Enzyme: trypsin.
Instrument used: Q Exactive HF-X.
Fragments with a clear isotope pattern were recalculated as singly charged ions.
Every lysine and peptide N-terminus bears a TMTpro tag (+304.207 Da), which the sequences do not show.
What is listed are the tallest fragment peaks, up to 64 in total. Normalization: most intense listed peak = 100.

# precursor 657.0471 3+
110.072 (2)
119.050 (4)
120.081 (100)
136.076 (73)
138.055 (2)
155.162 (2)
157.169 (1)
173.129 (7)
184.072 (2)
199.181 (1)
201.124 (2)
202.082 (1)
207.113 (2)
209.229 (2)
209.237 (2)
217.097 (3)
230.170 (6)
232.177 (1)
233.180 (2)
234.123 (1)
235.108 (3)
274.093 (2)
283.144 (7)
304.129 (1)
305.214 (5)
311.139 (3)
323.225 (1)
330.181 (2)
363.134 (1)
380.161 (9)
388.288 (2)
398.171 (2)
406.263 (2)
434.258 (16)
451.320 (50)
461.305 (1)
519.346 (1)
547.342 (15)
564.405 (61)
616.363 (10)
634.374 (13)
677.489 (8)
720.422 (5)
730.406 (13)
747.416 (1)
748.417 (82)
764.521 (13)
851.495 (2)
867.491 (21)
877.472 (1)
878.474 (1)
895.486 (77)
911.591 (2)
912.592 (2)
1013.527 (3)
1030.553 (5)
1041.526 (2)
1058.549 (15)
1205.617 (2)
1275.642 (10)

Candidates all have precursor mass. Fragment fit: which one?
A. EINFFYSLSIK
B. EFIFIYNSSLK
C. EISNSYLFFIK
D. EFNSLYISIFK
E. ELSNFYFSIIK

Best fit: E

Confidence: confident, 99%
Interpreted peaks: 451.320: y1 +K, 564.405: y2 +I, 677.489: y3 +I, 764.521: y4 +S, 911.591: y5 +F, 434.258: b1 +E, 547.342: b2 +L, 634.374: b3 +S, 748.417: b4 +N, 895.486: b5 +F, 1058.549: b6 +Y, 1205.617: b7 +F, 616.363: b3-18, 730.406: b4-18, 877.472: b5-18, 1041.526: b6-17, 406.263: a1, 519.346: a2, 720.422: a4, 867.491: a5, 1030.553: a6, 173.129: LS-28 internal, 184.072: SN-18 internal, 201.124: LS internal, 202.082: SN internal, 207.113: FS-28 internal, 217.097: FS-18 internal, 235.108: FS internal, 283.144: FY-28 internal, 311.139: FY internal, 380.161: YFS-18 internal, 398.171: YFS internal, 120.081: immonium F, 136.076: immonium Y, 305.214: cleaved tag, 912.592: y5 M+1